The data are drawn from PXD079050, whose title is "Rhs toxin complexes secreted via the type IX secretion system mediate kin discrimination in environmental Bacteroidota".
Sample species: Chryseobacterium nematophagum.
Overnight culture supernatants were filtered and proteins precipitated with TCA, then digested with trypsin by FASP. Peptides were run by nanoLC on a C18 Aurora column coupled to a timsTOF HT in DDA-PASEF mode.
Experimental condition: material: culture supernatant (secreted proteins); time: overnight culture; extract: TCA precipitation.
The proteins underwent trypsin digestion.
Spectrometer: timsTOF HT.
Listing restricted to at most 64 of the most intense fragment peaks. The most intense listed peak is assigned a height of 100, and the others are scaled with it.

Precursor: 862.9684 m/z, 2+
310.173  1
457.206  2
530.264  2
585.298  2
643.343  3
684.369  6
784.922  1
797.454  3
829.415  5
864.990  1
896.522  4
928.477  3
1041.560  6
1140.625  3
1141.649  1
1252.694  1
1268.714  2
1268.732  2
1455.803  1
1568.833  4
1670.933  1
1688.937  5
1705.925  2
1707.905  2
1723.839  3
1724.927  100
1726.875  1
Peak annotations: 310.173: y2 +YK, 530.264: y4 +GY, 643.343: y5 +I, 829.415: y7 +GE, 928.477: y8 +V, 1041.560: y9 +I, 1140.625: y10 +V, 1268.732: y11 +K, 1568.833: y14 +NAD, 784.922: y14++, 457.206: b5, 585.298: b6 +K, 684.369: b7 +V, 797.454: b8 +I, 896.522: b9 +V, 1252.694: b13, 1724.927: prec
Top hit: GVNADKVIVGEIGYYK
Match confidence: 0.99
Modifications: none
Explained intensity: 88%
Cleavages seen: 10 of 15
Precursor neutral mass: 1723.922 Da
Cleavage: one end was not made by the enzyme
Stretches of unproven order: G1-V2, N3-D5, G10-E11, Y15-K16